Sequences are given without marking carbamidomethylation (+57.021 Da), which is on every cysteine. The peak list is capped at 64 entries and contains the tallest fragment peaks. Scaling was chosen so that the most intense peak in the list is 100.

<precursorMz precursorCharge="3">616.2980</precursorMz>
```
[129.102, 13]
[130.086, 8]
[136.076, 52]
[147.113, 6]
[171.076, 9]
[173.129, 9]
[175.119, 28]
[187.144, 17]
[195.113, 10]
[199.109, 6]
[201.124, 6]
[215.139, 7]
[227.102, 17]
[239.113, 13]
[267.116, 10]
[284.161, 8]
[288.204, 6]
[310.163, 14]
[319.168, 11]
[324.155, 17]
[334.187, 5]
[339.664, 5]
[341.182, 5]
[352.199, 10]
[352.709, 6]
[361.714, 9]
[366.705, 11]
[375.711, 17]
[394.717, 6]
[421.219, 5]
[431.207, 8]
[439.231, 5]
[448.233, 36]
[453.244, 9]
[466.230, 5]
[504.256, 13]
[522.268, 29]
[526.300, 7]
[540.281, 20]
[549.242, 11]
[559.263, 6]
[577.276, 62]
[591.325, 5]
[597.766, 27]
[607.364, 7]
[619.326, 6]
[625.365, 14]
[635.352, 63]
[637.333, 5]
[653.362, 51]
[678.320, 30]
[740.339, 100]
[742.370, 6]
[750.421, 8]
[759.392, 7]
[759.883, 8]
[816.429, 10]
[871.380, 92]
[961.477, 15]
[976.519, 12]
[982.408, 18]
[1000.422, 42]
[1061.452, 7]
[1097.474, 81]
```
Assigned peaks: 740.339: y5, 871.380: y6, 1097.474: y8, 635.352: b6-H2O, 577.276: y4, 136.076: imm. Y, 653.362: b6, 1000.422: y7, 448.233: y3, 522.268: b5-H2O, 175.119: y1, 597.766: y9(2+), 540.281: b5, 982.408: y7-H2O, 324.155: int. PPE, 375.711: b7(2+), 187.144: a2, 227.102: int. PE, 625.365: a6, 239.113: int. TH, 976.519: b9, 366.705: b7-H2O(2+), 549.242: y8(2+), 195.113: int. PP, 352.199: b3, 173.129: int. SL-CO, 453.244: b4, 431.207: y3-NH3, 750.421: b7, 215.139: b2, 201.124: int. SL, 199.109: int. PE-CO, 288.204: y2, 559.263: y4-H2O, 334.187: b3-H2O, 439.231: int. HTSL
Peptide: LTHTSLPPEMYECLR (99%)
Error: -1.7 ppm
Backbone bonds with an ion: 13 of 14
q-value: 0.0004
Protein match: Lumican (LUM, A0A452R5H4)
Measured neutral mass: 1845.872 Da
Stretches of unproven order: L1-T2

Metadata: The specimen is from Ursus arctos arctos. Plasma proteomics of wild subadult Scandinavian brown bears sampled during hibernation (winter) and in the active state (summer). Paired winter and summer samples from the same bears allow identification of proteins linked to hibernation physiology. The sample: material: blood plasma (EDTA); extract: 50K MWCO filter permeate. Proteins were digested with trypsin. MS2 spectra: HCD, acquired on Q Exactive HF.